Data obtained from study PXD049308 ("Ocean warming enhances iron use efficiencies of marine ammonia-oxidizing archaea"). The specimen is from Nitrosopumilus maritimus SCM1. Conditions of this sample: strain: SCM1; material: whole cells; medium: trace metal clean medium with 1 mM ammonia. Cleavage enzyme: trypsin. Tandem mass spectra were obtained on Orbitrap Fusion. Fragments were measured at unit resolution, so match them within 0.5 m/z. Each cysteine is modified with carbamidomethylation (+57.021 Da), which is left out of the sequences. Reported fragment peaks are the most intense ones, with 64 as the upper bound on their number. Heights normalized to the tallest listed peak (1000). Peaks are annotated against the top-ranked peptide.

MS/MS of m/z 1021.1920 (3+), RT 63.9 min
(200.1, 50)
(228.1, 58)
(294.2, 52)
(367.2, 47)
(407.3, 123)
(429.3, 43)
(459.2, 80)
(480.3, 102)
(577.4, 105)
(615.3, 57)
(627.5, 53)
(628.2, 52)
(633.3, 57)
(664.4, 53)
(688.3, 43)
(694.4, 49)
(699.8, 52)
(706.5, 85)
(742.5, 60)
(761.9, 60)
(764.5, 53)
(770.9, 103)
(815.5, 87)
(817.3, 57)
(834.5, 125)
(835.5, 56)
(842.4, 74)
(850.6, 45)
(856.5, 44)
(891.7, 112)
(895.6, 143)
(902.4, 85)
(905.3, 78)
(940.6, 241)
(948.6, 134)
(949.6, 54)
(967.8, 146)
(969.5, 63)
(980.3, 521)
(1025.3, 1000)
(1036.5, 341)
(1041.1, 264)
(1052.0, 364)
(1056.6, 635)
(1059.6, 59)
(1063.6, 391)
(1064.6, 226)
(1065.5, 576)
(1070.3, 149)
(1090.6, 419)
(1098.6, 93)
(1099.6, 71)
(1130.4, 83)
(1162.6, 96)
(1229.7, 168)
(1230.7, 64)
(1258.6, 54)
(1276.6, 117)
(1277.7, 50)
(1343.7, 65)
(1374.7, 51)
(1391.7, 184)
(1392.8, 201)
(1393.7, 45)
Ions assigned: 294.2 is y2 +FK | 407.3 is y3 +L | 577.4 is y5 +GL | 706.5 is y6 +E | 834.5 is y8 +GA | 948.6 is y9 +N | 1063.6 is y10 +D | 1162.6 is y11 +V | 1276.6 is y12 +N | 1391.7 is y13 +D | 480.3 is b5 | 627.5 is b6 +F | 742.5 is b7 +D | 969.5 is b9 +VQ | 1098.6 is b10 +E | 1229.7 is b11 +M | 688.3 is y6-H2O | 1258.6 is y12-H2O | 1374.7 is y13-NH3 | 770.9 is b14-H2O²⁺ or b14-NH3²⁺ | 835.5 is y8 M+1 | 949.6 is y9 M+1 | 1064.6 is y10 M+1 | 1099.6 is b10 M+1 | 1230.7 is b11 M+1 | 1277.7 is y12 M+1 | 1392.8 is y13 M+1
Peptide call: LGLPVFDVQEMITNLDNVDNGAEGLLFK
P(correct): 99%
PTMs: none
Chemical formula: C137H217N33O44S
Calculated monoisotopic mass: 3060.5478 Da
Intensity explained: 32%
Bond coverage: 16 of 27
Source protein: Regulatory protein ArsR (Nmar_1628, A9A646)
Residues: 222-249
Protein's organism: Nitrosopumilus maritimus
Neutral mass: 3060.554 Da
Residues whose order the peaks leave open: L1-V5, V8-Q9, I12-L15, G21-A22, G24-L25, F27-K28